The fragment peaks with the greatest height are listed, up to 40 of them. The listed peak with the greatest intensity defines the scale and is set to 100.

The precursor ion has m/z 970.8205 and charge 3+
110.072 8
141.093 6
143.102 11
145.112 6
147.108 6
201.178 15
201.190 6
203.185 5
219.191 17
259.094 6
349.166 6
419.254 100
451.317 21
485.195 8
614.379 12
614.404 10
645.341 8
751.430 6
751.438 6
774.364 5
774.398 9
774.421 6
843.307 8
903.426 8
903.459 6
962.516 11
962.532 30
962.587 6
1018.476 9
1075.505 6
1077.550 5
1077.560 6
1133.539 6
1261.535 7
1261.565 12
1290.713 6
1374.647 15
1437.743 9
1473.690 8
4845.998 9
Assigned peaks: 451.317 y1 | 614.379 y2 | 751.438 y3 | 962.532 y5 | 1077.560 y6 | 1437.743 y10 | 1133.539 y18++ | 419.254 b1 | 645.341 b3 | 774.398 b4 | 903.426 b5 | 1018.476 b6 | 1075.505 b7 | 1261.535 b9 | 1374.647 b10 | 1473.690 b11 | 259.094 int. EE | 110.072 imm. H
Match: (itraq8)-NPEEEN(deam)GGELVFGGVDPNHYK(itraq8)
Conf.: very high
Close rivals: nothing close
Molecular formula: C114[13C]14H192N32[15N]2O43
Mass error: +3.6 ppm
Share of listed intensity explained: 61%
Backbone bonds with an ion: 14 of 20
Measured neutral mass: 2909.440 Da

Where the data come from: The sample material stems from Arachis hypogaea. The sample: run type: fraction series; material: shell; extract: high-pH reversed-phase peptide fraction; itraq channels: mixed treatment conditions. The protease here was trypsin. Instrument = TripleTOF 5600.